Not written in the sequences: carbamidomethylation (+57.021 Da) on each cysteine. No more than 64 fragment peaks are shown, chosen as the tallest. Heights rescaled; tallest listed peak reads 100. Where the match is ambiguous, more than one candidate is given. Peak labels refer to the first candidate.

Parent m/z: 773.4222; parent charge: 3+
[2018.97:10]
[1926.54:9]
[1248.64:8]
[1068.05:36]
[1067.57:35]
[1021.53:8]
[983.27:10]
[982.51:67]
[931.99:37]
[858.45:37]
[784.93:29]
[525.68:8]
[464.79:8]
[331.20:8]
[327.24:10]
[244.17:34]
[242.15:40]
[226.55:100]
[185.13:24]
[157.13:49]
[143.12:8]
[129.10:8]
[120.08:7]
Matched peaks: Imm-F at 120.08; y1-H2O at 129.10; a2 at 157.13; b2 at 185.13; b3 at 242.15; y2 at 244.17; y3 at 331.20; y15 2+ at 784.93; y16 2+ at 858.45; y17 2+ at 931.99; y18 2+ at 982.51; y20 2+ at 1067.57
Shortlist: {"ALGLTFFSERPGNVLTAVNSPK": "90%"}
Precursor error: +0.7 ppm
Explained intensity: 64%
Cleavages seen: 8 of 21
Measured neutral mass: 2317.245 Da
Residues whose order the peaks leave open: A1-L2, S8-N19, P21-K22

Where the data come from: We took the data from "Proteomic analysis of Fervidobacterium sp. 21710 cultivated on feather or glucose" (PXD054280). Sample conditions: organism: Fervidobacterium sp; strain: DSM 21710; genome: CP126500. Proteolysis: trypsin. The experiment used Orbitrap Exploris 480 as its mass spectrometer.